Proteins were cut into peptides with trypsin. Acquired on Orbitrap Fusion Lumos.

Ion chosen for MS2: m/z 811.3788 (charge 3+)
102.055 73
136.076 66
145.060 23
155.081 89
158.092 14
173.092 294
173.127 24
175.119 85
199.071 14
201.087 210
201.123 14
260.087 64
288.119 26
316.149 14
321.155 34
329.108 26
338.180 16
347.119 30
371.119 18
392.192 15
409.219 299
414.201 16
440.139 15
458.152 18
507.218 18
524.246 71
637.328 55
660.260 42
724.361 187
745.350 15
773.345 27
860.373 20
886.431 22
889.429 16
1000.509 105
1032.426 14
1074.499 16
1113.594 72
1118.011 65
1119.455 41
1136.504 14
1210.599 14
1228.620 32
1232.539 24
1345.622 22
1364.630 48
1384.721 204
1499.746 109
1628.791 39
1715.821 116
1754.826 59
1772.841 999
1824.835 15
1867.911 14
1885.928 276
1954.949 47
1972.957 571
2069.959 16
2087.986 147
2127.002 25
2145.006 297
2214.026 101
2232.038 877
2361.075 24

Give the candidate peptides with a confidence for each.
AESGDSLGSEDRDLLYSIDAYR (high)

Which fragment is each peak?
y1 175.119 | y2 338.180 | y3 409.219 | y4 524.246 | y5 637.328 | y6 724.361 | y8 1000.509 | y9 1113.594 | y10 1228.620 | y11 1384.721 | y12 1499.746 | y13 1628.791 | y14 1715.821 | y15 1772.841 | y16 1885.928 | y17 1972.957 | y18 2087.986 | y19 2145.006 | y20 2232.038 | y21 2361.075 | b2 201.087 | b3 288.119 | y1-NH3 158.092 | y2-NH3 321.155 | y3-NH3 392.192 | y4-NH3 507.218 | y10-H2O 1210.599 | y15-H2O 1754.826 | y16-H2O 1867.911 | y17-H2O 1954.949 | y18-H2O 2069.959 | y19-H2O 2127.002 | y20-H2O 2214.026 | a2 173.092 | internal SG 145.060 | internal SL-CO 173.127 | internal SL 201.123 | internal SGD 260.087 | internal DSL 316.149 | internal SGDS 347.119 | immonium E 102.055 | immonium Y 136.076

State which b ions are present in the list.
b2 and b3.